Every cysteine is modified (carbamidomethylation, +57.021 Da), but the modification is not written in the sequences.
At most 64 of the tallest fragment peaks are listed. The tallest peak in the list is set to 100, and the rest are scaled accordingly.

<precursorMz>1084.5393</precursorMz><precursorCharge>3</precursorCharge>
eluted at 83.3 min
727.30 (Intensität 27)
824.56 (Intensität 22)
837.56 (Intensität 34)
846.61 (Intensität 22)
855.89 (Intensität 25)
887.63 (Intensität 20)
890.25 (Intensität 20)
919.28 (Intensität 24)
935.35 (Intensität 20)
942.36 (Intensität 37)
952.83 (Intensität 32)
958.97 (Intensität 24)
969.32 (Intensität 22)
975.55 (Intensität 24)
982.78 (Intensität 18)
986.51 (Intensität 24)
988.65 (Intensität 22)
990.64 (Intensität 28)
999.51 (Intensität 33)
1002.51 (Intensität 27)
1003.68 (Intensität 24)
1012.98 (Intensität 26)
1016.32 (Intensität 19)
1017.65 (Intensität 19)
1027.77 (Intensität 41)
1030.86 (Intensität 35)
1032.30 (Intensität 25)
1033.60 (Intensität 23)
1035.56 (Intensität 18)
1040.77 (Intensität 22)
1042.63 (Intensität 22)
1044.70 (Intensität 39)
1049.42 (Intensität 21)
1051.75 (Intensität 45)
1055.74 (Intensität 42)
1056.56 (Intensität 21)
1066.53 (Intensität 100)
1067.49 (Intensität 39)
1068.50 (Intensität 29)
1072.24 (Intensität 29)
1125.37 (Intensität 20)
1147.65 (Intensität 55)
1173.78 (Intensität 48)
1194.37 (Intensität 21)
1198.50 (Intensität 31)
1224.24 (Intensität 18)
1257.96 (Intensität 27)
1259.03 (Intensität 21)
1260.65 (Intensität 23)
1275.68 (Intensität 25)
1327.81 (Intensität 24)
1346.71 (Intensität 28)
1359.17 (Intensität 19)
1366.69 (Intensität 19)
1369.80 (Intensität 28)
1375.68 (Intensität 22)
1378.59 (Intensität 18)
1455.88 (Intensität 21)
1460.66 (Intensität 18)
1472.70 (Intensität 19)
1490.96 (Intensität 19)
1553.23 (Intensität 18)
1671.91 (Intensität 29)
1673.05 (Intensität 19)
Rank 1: SIMGLMSLAVSTGTEVTLIAQGEDEQEALEK isolated at M+1 [moderate, 70%]; or SIMGLMSLAVSTGTEVTLIAQ(+0.98)GEDEQEALEK [very weak, 10%]; or something else [very weak, 20%]
Either deamidation, or the instrument picked a heavier isotope.
Identified fragments, taking the likeliest candidate: y7 at 846.61, y10 at 1147.65, y11 at 1275.68, y12 at 1346.71, y15++ at 837.56, y19++ at 1030.86, b19++ at 952.83, b20++ at 988.65, b30++ at 1553.23, b24-H2O++ at 1194.37, b22-H2O++ or y20-H2O++ at 1072.24, b12-H2O or y22++ at 1173.78, y28++ or b15-H2O at 1460.66

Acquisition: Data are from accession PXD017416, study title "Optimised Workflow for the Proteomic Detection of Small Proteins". Origin (species): Bacillus subtilis subsp. subtilis str. 168. Recorded for this sample: strain: 168 trp+; material: cells (intracellular proteins); extract: Lys-C digest; method: LTQ Orbitrap Elite, CID. Fragmented using CID. The fragment scans are low resolution (about ±0.5 m/z).